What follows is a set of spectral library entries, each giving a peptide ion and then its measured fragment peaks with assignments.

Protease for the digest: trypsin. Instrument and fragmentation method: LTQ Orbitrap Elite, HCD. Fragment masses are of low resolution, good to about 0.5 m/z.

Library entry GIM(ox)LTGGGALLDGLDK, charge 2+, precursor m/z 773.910
143.14=22% "a_2", 147.12=8% "y_1", 169.11=13%, 171.08=31% "b_2", 175.10=8%, 197.14=9%,
217.16=13%, 233.13=49%, 254.15=11%, 261.12=33%, 262.15=18% "y_2", 289.15=6%,
318.17=99% "b_3", 319.20=11%, 344.21=10%, 362.18=13%, 374.24=8%, 375.17=8%,
392.18=7%, 401.19=8%, 403.28=7% "a_4", 419.10=14%, 431.23=9% "b_4", 432.24=49% "y_4",
457.19=7%, 468.33=11%, 469.22=10%, 486.40=6%, 504.19=7% "a_5", 514.28=10% "b_5-H2O",
525.33=6%, 532.31=12% "b_5", 547.31=26% "y_5", 548.29=7% "y_5 M+1", 549.99=7% "y_12-H2O^2", 552.13=7%,
570.27=6%, 657.06=7%, 660.33=20% "y_6", 680.02=15% "y_14-H2O^2", 733.14=8%, 736.63=7%,
742.01=16%, 755.61=8%, 756.57=6%, 823.52=8%, 824.56=7%, 844.53=11% "y_8",
901.61=16% "y_9", 952.48=10%, 958.60=24% "y_10", 959.59=9% "y_10 M+1", 1015.59=100% "y_11", 1016.60=37% "y_11 M+1",
1067.61=8%, 1098.70=8% "y_12-H2O", 1116.70=82% "y_12", 1117.68=36% "y_12 M+1", 1154.66=21% "b_13-H2O", 1155.62=14% "b_13-H2O M+1",
1229.78=37% "y_13", 1230.74=17% "y_13 M+1", 1285.71=9% "b_14", 1286.63=9% "b_14 M+1"
How sure: 0.99